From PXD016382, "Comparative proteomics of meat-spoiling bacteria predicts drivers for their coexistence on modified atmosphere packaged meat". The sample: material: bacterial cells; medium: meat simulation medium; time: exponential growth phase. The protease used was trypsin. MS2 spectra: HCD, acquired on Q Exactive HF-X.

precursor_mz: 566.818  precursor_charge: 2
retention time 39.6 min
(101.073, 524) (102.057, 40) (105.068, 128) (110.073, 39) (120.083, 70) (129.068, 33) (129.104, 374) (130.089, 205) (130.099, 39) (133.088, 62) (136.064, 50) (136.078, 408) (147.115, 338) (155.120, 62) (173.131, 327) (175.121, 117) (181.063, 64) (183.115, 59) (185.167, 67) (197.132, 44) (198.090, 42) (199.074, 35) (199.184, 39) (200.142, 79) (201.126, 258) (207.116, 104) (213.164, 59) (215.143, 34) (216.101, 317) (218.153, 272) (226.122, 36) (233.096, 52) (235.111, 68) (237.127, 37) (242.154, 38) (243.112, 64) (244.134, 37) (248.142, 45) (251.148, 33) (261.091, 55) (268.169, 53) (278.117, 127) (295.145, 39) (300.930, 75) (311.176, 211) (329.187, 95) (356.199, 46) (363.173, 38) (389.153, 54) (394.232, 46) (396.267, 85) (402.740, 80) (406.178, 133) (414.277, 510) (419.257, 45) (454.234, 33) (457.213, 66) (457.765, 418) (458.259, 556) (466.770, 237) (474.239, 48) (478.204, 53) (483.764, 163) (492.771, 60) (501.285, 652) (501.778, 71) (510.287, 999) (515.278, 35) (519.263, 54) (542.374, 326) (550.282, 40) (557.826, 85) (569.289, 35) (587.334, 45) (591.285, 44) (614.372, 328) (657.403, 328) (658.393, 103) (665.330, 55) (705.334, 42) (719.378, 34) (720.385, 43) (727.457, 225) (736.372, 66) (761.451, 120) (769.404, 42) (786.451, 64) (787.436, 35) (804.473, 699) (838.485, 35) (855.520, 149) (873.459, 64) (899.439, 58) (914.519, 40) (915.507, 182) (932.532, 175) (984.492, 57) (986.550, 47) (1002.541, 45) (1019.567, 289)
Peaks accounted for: y1 +R at 175.121, y4 +PTQ at 501.285, y4++ at 251.148, y5 +L at 614.372, y6 +L at 727.457, y7 +Q at 855.520, b2 +YN at 278.117, b3 +Q at 406.178, b4 +L at 519.263, y7-NH3 at 838.485, y7-H2O++ at 419.257, b2-NH3 at 261.091, b3-NH3 at 389.153, Imm-Q at 101.073, Imm-Y at 136.078
Possible peptides: {"YNQLLPTQR": 0.99}
Modified residues: none; Molecular formula: C50H81N15O15; Calculated mass: 1131.6037 Da; Bond coverage: 5 of 8; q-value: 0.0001; Neutral mass: 1131.621 Da; Residues the ladder does not order: Y1-N2, P6-Q8